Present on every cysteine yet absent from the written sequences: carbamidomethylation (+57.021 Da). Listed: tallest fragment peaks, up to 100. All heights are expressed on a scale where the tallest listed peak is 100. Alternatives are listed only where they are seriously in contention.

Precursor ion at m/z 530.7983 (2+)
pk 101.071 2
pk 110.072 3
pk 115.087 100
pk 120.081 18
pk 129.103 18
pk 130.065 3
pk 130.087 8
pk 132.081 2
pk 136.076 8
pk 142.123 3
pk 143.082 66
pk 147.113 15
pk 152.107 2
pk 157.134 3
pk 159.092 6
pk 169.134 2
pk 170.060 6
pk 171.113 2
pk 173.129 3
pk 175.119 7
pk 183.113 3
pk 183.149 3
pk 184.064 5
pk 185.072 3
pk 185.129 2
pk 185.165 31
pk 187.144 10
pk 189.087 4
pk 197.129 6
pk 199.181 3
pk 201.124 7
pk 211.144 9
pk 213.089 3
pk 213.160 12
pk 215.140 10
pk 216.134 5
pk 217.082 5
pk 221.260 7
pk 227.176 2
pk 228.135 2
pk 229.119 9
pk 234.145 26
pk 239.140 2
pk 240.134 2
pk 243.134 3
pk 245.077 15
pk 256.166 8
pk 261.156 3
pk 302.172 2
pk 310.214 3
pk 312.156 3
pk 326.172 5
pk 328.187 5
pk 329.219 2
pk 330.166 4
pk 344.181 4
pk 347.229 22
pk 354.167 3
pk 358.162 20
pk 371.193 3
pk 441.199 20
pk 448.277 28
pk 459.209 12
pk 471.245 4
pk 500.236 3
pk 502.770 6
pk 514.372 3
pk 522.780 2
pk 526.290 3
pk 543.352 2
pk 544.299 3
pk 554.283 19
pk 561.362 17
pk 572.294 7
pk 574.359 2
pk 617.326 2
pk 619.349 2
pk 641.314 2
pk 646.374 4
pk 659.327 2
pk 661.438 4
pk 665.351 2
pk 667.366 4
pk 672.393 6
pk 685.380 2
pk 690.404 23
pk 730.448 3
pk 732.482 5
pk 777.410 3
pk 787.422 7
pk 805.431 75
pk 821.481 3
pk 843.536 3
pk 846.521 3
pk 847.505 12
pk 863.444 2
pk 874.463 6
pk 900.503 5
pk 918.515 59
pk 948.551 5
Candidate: (carb)-VLDELTLSK (99%)
Bonds covered: 8 of 8
Protein: Keratin, type I cytoskeletal 13 (KRT13, P13646)
Protein's organism: Homo sapiens
Precursor neutral mass: 1059.582 Da
Order taken from the database: none
Peaks accounted for: a1 at 115.087; y1-H2O at 129.103; y1-NH3 at 130.087; b1 at 143.082; y1 at 147.113; LS-CO internal at 173.129; LS-H2O internal at 183.113; LT-CO internal at 187.144; LT-H2O internal at 197.129; LS internal at 201.124; LT internal at 215.140; y2-H2O at 216.134; DE-CO internal at 217.082; LD internal at 229.119; y2 at 234.145; EL internal at 243.134; DE internal at 245.077; b2 at 256.166; TLS internal at 302.172; ELT-H2O internal at 326.172; y3-H2O at 329.219; ELT internal at 344.181; y3 at 347.229; LDE internal at 358.162; b3 at 371.193; y4 at 448.277; DELT internal at 459.209; LDEL internal at 471.245; b4 at 500.236; y5-H2O at 543.352; y5 at 561.362; y6-H2O at 672.393; y6 at 690.404; y7-H2O at 787.422; y7 at 805.431; y8-H2O at 900.503; y8 at 918.515

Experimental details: Material from Homo sapiens was analysed. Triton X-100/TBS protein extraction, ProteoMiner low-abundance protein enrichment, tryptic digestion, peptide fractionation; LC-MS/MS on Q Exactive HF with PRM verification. Conditions of this sample: material: bladder tissue; method: LC-MS/MS, Q Exactive HF. The proteins underwent trypsin digestion. Tandem mass spectra were obtained by HCD.